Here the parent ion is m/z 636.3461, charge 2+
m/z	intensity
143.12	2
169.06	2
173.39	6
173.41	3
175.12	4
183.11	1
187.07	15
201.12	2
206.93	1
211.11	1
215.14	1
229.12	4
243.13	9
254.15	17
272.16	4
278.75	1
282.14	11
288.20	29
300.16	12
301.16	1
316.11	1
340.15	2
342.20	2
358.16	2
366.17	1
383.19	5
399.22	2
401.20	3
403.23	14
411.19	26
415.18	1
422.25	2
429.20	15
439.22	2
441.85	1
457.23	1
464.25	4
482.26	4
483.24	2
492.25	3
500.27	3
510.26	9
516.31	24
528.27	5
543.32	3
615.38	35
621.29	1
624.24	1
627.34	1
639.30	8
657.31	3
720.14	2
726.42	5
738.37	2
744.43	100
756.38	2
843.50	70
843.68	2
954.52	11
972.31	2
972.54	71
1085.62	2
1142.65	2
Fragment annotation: 175.12: y1, 288.20: y2, 403.23: y3, 516.31: y4, 615.38: y5, 744.43: y6, 843.50: y7, 422.25: y7++, 972.54: y8, 1085.62: y9, 543.32: y9++, 1142.65: y10, 187.07: b2, 300.16: b3, 429.20: b4, 528.27: b5, 657.31: b6, 756.38: b7, 726.42: y6-H2O, 954.52: y8-H2O, 169.06: b2-H2O, 282.14: b3-H2O, 411.19: b4-H2O, 510.26: b5-H2O, 639.30: b6-H2O, 738.37: b7-H2O, 272.16: a3, 401.20: a4, 500.27: a5, 627.34: precursor-H2O++, 201.12: int. EV-CO, 211.11: int. EV-H2O, 215.14: int. IE-CO, 229.12: int. EV, 243.13: int. IE, 340.15: int. EVE-H2O, 342.20: int. IEV, 358.16: int. EVE, 399.22: int. GIEV, 457.23: int. EVEV
Call: EGIEVEVIDLR
Estimated confidence: 99%
Mods: none; Precursor mass error: +0.6 ppm; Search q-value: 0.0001; Observed mass: 1270.678 Da; Residues the ladder does not order: none

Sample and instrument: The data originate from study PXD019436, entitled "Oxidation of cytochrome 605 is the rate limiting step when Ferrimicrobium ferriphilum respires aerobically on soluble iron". The sample was prepared from Ferrimicrobium acidiphilum DSM 19497. The sample: run type: fraction series; strain: DSM 19497; material: cells; fraction: basic reverse phase fraction 06. The peptides result from digestion with trypsin. Setup: Orbitrap Fusion, HCD.